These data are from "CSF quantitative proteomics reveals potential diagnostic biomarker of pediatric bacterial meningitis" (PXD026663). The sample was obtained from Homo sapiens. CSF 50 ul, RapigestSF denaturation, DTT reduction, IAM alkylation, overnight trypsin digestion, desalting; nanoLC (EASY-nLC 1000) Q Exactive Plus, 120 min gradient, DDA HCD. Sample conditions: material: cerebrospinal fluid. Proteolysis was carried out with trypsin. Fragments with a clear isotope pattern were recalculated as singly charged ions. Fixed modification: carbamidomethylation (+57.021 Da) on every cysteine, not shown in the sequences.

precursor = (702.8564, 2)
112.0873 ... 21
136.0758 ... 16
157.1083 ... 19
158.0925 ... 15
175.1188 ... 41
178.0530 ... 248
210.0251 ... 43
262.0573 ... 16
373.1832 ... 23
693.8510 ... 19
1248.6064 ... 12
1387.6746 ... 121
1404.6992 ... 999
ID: RSEGLLACGTNAR
Conf.: 90%
Next best: nothing close
Modifications: only the fixed ones; Mass error: +3.1 ppm; Explained intensity: 72%; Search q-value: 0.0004; From protein: Semaphorin-7A (SEMA7A, O75326); Residues: 136-148
Marked peaks: R-NH3 immonium (112.0873) | y1-H2O (157.1083) | y1-NH3 (158.0925) | y1 (175.1188) | b3 (373.1832) | prec-H2O++ (693.8510) | y12 (1248.6064) | prec (1404.6992)